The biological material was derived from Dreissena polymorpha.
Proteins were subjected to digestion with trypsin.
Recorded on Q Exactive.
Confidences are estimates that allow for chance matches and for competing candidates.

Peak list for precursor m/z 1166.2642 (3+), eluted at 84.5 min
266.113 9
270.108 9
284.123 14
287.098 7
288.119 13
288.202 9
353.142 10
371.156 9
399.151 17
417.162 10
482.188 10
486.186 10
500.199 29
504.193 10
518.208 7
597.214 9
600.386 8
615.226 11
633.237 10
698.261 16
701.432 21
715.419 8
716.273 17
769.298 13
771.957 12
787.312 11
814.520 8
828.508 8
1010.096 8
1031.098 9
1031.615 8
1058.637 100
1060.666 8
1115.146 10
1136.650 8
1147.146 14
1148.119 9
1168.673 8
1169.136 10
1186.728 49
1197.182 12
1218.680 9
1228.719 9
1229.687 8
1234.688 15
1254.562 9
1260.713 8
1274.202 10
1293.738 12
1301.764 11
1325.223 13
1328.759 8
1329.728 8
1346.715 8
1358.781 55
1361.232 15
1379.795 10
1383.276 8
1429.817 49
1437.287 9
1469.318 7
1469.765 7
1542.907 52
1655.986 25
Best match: ETADTDTAEQVM[+15.9949]QSFK[+43.0058]ILAGDKPFITAQILR, probability 0.70
Precursor neutral mass: 3495.771 Da
Matched peaks:
y(2): 288.202
y(5): 600.386
y(6): 701.432
y(7): 814.520
y(9): 1058.637
y(10): 1186.728
y(11): 1301.764
y(12): 1358.781
y(13): 1429.817
y(13) 2+: 715.419
y(14): 1542.907
y(14) 2+: 771.957
y(15): 1655.986
y(15) 2+: 828.508
y(18) 2+: 1031.098
y(23) 2+: 1346.715
b(4): 417.162
b(5): 518.208
b(6): 633.237
b(3)-H2O: 284.123
b(4)-H2O: 399.151
b(5)-H2O: 500.199
b(6)-H2O: 615.226
b(7)-H2O: 716.273
b(8)-H2O: 787.312
int. TAD-H2O: 270.108
int. TAD: 288.119